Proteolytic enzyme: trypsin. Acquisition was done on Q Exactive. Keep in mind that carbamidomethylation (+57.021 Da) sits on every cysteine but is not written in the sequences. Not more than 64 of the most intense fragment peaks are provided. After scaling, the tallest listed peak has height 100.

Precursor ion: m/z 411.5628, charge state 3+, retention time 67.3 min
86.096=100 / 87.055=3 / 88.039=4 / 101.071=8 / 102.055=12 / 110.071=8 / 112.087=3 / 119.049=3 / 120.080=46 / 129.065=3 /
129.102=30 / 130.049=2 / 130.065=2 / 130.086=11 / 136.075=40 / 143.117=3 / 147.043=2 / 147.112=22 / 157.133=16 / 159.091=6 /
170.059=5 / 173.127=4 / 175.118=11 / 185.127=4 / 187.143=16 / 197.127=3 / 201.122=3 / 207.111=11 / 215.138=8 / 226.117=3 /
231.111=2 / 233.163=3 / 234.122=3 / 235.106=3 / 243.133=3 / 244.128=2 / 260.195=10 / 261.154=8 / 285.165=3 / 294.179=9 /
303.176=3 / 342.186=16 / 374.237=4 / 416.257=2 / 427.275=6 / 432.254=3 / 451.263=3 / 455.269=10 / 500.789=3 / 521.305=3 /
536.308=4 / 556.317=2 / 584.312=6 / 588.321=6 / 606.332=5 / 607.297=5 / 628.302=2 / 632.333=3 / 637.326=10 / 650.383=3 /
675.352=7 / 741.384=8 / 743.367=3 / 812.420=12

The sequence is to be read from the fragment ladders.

Precursor m/z 411.5628, charge 3+, neutral mass 1231.667 Da.

The y series is read from the C-terminus and starts from water plus a proton (19.018):
y1 147.112: +128.094 = K
y2 261.154: +114.042 = N
y3 374.237: +113.083 = L/I
y4 521.305: +147.068 = F
Last y ion to whole peptide (MH+): 711.37 = an unassigned stretch

Reading from the N-terminal end, the b series starts at a proton (1.007):
b2 285.165: +284.158 = a gap, perhaps Q + R
b3 342.186: +57.021 = G
b4 455.269: +113.083 = L/I
b5 584.312: +129.043 = E

b 584.312 plus y 521.305 differs from the neutral mass plus two protons by 128.06 = Q

Result: (284.158 Da)GLEQFLNK, incomplete where a mass is shown. Read L as L or I.

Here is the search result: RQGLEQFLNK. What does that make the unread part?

284.158 = RQ (calculated 284.160)
Peptide mass: 1231.667 Da (calculated).

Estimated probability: 0.99
Assigned peaks:
m/z 147.112: y1
m/z 261.154: y2
m/z 374.237: y3
m/z 521.305: y4
m/z 285.165: b2
m/z 342.186: b3
m/z 455.269: b4
m/z 584.312: b5
m/z 129.102: y1-18
m/z 130.086: y1-17
m/z 244.128: y2-17
m/z 632.333: y5-17
m/z 427.275: a4
m/z 556.317: a5
m/z 215.138: internal-LE-28
m/z 243.133: internal-LE
m/z 86.096: Imm-L/I
m/z 87.055: Imm-N
m/z 101.071: Imm-Q
m/z 102.055: Imm-E
m/z 112.087: Imm-R-17
m/z 120.080: Imm-F